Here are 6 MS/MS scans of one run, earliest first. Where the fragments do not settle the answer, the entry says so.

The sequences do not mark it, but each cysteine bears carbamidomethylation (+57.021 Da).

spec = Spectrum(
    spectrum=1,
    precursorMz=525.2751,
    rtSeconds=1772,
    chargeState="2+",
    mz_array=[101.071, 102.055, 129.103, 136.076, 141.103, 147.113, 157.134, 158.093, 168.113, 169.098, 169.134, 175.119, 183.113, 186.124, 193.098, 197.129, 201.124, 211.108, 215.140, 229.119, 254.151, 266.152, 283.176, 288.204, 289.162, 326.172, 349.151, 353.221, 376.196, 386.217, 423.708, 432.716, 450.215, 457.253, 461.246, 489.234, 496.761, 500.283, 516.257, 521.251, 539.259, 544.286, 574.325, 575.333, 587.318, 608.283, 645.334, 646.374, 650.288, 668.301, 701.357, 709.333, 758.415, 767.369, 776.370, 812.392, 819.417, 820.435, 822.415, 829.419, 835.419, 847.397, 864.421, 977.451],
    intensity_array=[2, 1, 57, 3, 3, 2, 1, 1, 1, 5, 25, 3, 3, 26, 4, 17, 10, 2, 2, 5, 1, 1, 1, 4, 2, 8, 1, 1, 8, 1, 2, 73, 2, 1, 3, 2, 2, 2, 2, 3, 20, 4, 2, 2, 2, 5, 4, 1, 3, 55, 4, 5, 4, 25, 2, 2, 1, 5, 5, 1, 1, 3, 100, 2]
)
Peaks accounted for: 102.055 is imm. E; 136.076 is imm. Y; 158.093 is y(1)-NH3; 168.113 is b(2)-H2O; 169.098 is b(2)-NH3; 169.134 is int PV-CO; 175.119 is y(1); 186.124 is b(2); 197.129 is int PV; 201.124 is int VE-CO; 211.108 is int VE-H2O; 229.119 is int VE; 266.152 is b(3)-NH3; 283.176 is b(3); 289.162 is y(3); 326.172 is int PVE; 376.196 is y(4); 423.708 is y(8)-H2O++; 432.716 is y(8)++; 489.234 is int PVEY; 496.761 is y(9)++; 521.251 is y(5)-H2O; 539.259 is y(5); 650.288 is y(6)-H2O; 668.301 is y(6); 767.369 is y(7); 847.397 is y(8)-NH3; 864.421 is y(8)
Proposed peptide: GKPVEYSGGR
Certainty: secure
Other candidates: none in contention
Mods: none
Monoisotopic mass: 1048.5302 Da
Error: +5.2 ppm
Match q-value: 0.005
Observed mass: 1048.536 Da
Order not shown by the fragments: none

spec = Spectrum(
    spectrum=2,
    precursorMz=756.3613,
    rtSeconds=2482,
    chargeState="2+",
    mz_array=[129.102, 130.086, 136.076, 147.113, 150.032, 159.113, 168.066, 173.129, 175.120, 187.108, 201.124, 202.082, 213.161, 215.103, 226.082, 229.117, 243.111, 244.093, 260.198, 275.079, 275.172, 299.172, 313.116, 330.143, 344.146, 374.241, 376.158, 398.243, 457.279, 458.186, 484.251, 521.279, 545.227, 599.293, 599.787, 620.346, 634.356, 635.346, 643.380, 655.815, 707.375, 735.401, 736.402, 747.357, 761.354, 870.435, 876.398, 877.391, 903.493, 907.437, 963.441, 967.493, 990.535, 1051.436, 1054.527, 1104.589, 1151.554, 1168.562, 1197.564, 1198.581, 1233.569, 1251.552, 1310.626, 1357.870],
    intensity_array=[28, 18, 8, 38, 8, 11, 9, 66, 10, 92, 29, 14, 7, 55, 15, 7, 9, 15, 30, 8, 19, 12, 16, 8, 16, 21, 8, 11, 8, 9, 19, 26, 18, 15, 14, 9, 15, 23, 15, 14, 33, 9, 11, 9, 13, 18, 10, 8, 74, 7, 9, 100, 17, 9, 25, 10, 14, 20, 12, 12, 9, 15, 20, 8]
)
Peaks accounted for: 129.102 is y(1)-H2O; 130.086 is y(1)-NH3; 136.076 is imm. Y; 147.113 is y(1); 187.108 is a(2); 201.124 is y(2)-NH3; 202.082 is int NS; 215.103 is b(2); 229.117 is int VQ[Deamidated]; 244.093 is int Q[Deamidated]N; 275.172 is y(3); 344.146 is b(3); 374.241 is y(4); 457.279 is y(5)-CH4SO; 458.186 is b(4); 484.251 is y(9)++; 521.279 is y(5); 545.227 is b(5); 620.346 is y(6); 643.380 is y(7)-CH4SO; 707.375 is y(7); 747.357 is p-H2O++; 870.435 is y(8); 903.493 is y(9)-CH4SO; 967.493 is y(9); 990.535 is y(10)-CH4SO; 1054.527 is y(10); 1168.562 is y(11)
Proposed peptide: DVQ[Deamidated]NSPYSVM[Oxidation]VGAK
Certainty: secure
Other candidates: none in contention
Mods: deamidation on Q3 and oxidation on M10
Monoisotopic mass: 1510.6974 Da
Error: +7.1 ppm
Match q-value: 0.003
Observed mass: 1510.708 Da
Order not shown by the fragments: D1-V2, G12-A13

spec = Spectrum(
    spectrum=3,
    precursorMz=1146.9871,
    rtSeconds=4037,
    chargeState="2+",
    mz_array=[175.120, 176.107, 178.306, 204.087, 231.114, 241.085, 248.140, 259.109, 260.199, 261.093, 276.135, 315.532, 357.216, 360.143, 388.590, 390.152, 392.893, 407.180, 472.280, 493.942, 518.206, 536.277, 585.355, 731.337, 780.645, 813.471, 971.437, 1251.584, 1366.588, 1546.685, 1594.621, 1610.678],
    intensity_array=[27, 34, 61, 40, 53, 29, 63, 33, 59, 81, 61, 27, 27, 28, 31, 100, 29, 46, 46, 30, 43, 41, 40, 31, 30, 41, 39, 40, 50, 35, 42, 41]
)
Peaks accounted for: 248.140 is a(2); 259.109 is b(2)-NH3; 260.199 is y(2); 261.093 is int ME; 276.135 is b(2); 390.152 is b(3)-NH3; 407.180 is b(3); 472.280 is y(4)-CH4SO; 518.206 is b(4)-H2O; 536.277 is y(4); 813.471 is y(7)-CH4SO; 1251.584 is y(11); 1546.685 is y(14)-CH4SO; 1610.678 is y(14)
Proposed peptide: QFMEFDEDN[Deamidated]SGDIDIM[Oxidation]ELK
Certainty: favoured
Other candidates: none in contention
Observed mass: 2291.960 Da

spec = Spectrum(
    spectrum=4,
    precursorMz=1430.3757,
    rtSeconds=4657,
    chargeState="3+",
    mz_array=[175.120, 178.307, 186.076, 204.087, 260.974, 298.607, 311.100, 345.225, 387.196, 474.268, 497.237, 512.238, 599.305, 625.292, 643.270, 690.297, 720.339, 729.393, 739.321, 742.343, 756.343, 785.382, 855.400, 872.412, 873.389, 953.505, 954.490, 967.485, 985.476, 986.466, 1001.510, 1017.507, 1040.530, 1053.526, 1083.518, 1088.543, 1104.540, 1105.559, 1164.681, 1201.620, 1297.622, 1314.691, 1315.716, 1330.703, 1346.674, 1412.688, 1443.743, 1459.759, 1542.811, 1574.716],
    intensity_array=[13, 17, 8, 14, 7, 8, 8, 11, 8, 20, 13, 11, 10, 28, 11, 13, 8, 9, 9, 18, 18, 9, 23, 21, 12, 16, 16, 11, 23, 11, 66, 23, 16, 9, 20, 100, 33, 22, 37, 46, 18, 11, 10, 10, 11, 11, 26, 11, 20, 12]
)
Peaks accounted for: 175.120 is y(1); 345.225 is y(3); 474.268 is y(4); 497.237 is int PGDNI; 512.238 is int PEGVE; 625.292 is int PGDNIQ; 690.297 is b(7); 720.339 is y(6); 872.412 is b(9)-H2O; 985.476 is b(10)-H2O; 1001.510 is y(9); 1088.543 is y(10); 1201.620 is y(11); 1443.743 is y(13); 1542.811 is y(14)
Proposed peptide: TTDVTGDISLPEGVEMVMPGDNIQM[Oxidation]VVELISPIAMDEGLR via the M+1 peak
Certainty: outside chance
Other candidates: TTDVTGDISLPEGVEMVM[Oxidation]PGDNIQMVVELISPIAMDEGLR via the M+1 peak [outside chance]; TTDVTGDISLPEGVEM[Oxidation]VMPGDNIQMVVELISPIAMDEGLR via the M+1 peak [outside chance]
Observed mass: 4288.105 Da (M+1 peak)

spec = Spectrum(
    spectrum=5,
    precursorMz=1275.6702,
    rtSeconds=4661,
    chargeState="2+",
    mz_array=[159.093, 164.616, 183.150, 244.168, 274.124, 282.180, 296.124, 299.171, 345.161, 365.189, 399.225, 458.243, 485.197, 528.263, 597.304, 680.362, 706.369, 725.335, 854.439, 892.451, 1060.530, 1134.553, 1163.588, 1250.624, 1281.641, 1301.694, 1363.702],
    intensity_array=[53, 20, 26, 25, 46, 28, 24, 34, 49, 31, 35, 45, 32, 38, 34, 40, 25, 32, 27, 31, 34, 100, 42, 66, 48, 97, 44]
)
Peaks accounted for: 274.124 is b(3); 345.161 is b(4); 365.189 is y(3); 399.225 is int LGEV; 458.243 is b(5); 706.369 is y(6); 892.451 is y(8); 1163.588 is y(11); 1250.624 is y(12); 1363.702 is y(13)
Proposed peptide: AMAALLSGETQLLSTGLGEVLEMSK via the M+1 peak
Certainty: probable
Other candidates: none in contention
Mods: none
Monoisotopic mass: 2548.3128 Da
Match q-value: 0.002
Observed mass: 2549.326 Da (M+1 peak)
Order not shown by the fragments: A1-A3, L6-L12, T15-L17, G18-E19, V20-E22, M23-K25

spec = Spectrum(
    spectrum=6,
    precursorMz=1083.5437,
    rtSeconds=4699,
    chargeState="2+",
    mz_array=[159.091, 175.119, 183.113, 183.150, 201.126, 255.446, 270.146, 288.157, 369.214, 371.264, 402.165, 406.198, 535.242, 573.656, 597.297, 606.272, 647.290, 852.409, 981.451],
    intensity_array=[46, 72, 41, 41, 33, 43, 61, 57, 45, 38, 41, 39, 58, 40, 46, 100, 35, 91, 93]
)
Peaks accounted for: 183.113 is int VT-H2O; 201.126 is int VT; 270.146 is b(3)-H2O; 288.157 is b(3); 369.214 is b(4)-H2O; 406.198 is y(4); 535.242 is y(5); 606.272 is y(6); 852.409 is y(8); 981.451 is y(9)
Proposed peptide: SVTVNGATNVQIEFVAEDGSK via the M+1 peak
Certainty: uncertain
Other candidates: SVTVN[Deamidated]GATNVQIEFVAEDGSK [outside chance]; SVTVNGATN[Deamidated]VQIEFVAEDGSK [outside chance]
Observed mass: 2165.073 Da (M+1 peak)

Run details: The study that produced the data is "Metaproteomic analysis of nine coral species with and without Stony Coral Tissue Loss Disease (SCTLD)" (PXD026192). Sample conditions: organism: Diploria labyrinthiformis; material: coral nubbin (tissue with skeleton). Enzyme used for proteolysis: trypsin. MS instrument: Orbitrap Fusion Lumos.